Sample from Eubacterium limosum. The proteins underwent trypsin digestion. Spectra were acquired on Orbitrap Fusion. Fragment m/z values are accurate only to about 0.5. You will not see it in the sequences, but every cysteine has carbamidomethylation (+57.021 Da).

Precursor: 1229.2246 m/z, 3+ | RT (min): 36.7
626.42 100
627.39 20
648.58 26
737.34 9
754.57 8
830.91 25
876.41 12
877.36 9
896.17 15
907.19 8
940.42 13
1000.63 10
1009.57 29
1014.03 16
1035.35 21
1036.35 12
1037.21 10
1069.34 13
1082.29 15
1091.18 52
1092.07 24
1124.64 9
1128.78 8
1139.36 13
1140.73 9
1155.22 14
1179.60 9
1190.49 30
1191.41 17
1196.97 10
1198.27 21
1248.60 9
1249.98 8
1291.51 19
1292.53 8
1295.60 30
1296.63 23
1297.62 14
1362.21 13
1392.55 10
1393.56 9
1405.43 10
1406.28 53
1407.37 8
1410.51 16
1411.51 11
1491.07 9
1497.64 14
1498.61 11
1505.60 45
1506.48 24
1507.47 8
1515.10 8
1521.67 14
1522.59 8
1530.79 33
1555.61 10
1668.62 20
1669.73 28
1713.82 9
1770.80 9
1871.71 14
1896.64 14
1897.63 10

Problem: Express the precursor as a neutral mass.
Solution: M = (m/z − 1.00728) × 3 = 3684.652 Da.

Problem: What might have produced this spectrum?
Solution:
- M[+15.9949]ESVENAVSQVTDVYDLEYSDPEEGEQPPTALK (prob. 0.99)

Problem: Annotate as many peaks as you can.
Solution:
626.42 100 y6
627.39 20 y6 isotope
648.58 26 ?
737.34 9 y7-NH3
754.57 8 y7
830.91 25 y15 2+
876.41 12 b8
877.36 9 ?
896.17 15 ?
907.19 8 ?
940.42 13 y9
1000.63 10 ?
1009.57 29 y18 2+
1014.03 16 ?
1035.35 21 ?
1036.35 12 ?
1037.21 10 ?
1069.34 13 y10
1082.29 15 ?
1091.18 52 y19 2+ or b10
1092.07 24 ?
1124.64 9 ?
1128.78 8 ?
1139.36 13 ?
1140.73 9 y20 2+
1155.22 14 ?
1179.60 9 ?
1190.49 30 b11
1191.41 17 b11 isotope
1196.97 10 ?
1198.27 21 y21 2+ or y11
1248.60 9 y22 2+
1249.98 8 ?
1291.51 19 b12
1292.53 8 b12 isotope
1295.60 30 y12
1296.63 23 y12 isotope
1297.62 14 ?
1362.21 13 y24 2+
1392.55 10 y13-H2O
1393.56 9 y13-H2O isotope
1405.43 10 y25 2+
1406.28 53 ?
1407.37 8 ?
1410.51 16 y13
1411.51 11 y13 isotope
1491.07 9 y27 2+
1497.64 14 y14
1498.61 11 y14 isotope
1505.60 45 b14
1506.48 24 b14 isotope
1507.47 8 ?
1515.10 8 ?
1521.67 14 b27-H2O 2+
1522.59 8 ?
1530.79 33 b27 2+
1555.61 10 ?
1668.62 20 b15
1669.73 28 ?
1713.82 9 b31 2+
1770.80 9 ?
1871.71 14 ?
1896.64 14 b17
1897.63 10 b17 isotope

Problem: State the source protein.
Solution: MFS transporter (B2M23_17645, A0AAC9QWU7), residues 282 to 314; the same sequence is also encoded elsewhere (other genes: 1).

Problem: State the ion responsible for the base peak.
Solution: At m/z 626.42 the ion is y6, which denotes the last 6 residues (PPTALK), charge 1+.

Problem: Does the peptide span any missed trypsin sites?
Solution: The peptide contains none.

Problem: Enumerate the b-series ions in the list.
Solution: b8, b11, b12, b14, b15, b17, b27 and b31.